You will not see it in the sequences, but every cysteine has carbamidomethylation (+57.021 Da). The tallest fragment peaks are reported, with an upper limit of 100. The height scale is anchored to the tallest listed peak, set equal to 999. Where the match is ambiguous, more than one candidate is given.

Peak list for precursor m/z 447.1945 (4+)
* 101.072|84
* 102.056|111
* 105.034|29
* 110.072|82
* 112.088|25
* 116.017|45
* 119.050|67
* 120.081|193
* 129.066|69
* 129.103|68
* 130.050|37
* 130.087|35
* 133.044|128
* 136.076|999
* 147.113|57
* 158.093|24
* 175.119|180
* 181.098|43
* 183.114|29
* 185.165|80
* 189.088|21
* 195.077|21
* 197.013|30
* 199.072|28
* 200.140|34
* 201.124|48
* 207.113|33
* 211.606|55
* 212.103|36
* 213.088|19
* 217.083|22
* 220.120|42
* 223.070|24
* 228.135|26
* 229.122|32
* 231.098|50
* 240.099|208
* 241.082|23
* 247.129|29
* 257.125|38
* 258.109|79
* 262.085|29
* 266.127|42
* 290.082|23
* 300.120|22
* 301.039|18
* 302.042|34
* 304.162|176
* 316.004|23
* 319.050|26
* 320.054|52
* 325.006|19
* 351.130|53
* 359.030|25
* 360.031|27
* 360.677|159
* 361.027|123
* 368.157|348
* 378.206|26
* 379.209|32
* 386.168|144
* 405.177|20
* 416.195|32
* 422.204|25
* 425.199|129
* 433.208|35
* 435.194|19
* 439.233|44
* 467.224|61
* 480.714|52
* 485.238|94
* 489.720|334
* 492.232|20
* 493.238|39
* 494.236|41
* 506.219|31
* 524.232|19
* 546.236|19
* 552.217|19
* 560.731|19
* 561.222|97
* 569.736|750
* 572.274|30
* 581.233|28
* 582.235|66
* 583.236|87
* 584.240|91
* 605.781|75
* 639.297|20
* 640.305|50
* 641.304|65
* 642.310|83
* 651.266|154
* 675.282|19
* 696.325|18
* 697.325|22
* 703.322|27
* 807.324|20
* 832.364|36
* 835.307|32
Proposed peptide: EQQVYCEEMREER, confident
PTMs: only the fixed ones; Chemical formula: C71H112N22O28S2; Theoretical neutral mass: 1784.7458 Da; Explained intensity: 63%; Source protein: Mitofusin-2 (MFN2, O95140); Protein positions: 385-397; Protein's organism: Homo sapiens; Measured neutral mass: 1784.749 Da; Order taken from the database: E1-Q2, M9-R10
Peak assignments: immonium Q 101.072; a(1) 102.056; immonium R-NH3 112.088; immonium C(cam) 133.044; immonium Y 136.076; y(1)-NH3 158.093; y(1) 175.119; int(QV-CO) 200.140; int(QV) 228.135; b(2)-H2O 240.099; b(2)-NH3 241.082; int(QQ) 257.125; b(2) 258.109; int(CE-CO) 262.085; int(CE) 290.082; y(2) 304.162; y(5)^2+ 360.677; b(3)-H2O 368.157; b(3) 386.168; y(6)-H2O^2+ 416.195; y(6)^2+ 425.199; y(3) 433.208; b(4)-H2O 467.224; y(7)-H2O^2+ 480.714; b(4) 485.238; y(7)^2+ 489.720; int(EEMR) 546.236; int(VYCE) 552.217; y(8)-H2O^2+ 560.731; y(8)-NH3^2+ 561.222; y(8)^2+ 569.736; y(9)^2+ 651.266; y(5)-NH3 703.322; y(6)-NH3 832.364

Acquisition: The material is from Homo sapiens. The sample: material: colorectal tissue, microdissected cells (FFPE); clinical group: adenoma. Peptides were produced with trypsin as the protease. How were the ions fragmented? By HCD.